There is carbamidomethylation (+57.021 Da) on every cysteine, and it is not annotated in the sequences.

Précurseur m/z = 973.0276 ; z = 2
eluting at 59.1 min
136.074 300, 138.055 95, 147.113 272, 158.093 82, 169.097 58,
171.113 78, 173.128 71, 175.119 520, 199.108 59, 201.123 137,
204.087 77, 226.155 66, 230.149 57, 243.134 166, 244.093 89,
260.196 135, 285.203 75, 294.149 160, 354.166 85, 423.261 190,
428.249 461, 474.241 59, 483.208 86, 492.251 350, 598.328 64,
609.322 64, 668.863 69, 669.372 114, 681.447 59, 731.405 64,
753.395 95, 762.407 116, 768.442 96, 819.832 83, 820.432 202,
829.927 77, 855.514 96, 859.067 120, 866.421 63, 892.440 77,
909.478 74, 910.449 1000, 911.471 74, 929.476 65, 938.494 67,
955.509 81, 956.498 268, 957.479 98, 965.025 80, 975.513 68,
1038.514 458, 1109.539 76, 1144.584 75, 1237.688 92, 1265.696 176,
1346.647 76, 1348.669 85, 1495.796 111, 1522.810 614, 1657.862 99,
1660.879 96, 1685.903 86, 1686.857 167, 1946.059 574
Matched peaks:
mz,ion
147.113,y1
260.196,y2
423.261,y3
609.322,y5
1660.879,y16
285.203,b2
681.447,b6
1265.696,b12
668.863,b13++
1522.810,b15
1346.647,y13-NH3
753.395,b15-NH3++
136.074,Imm-Y
Suggested sequence: KRPTVVGVNENAAGEYIK [90%]
Modifications: none; Monoisotopic mass: 1944.0429 Da; Precursor mass error: -1.1 ppm; Explained intensity: 23%; Bonds covered: 7 of 17; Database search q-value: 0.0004; Precursor neutral mass: 1944.041 Da

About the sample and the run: Material from Schistosoma mansoni was analysed. Sample conditions: material: male posterior third (back end); time: adult, 45 days after mouse infection; sex: male. The sample was digested using trypsin.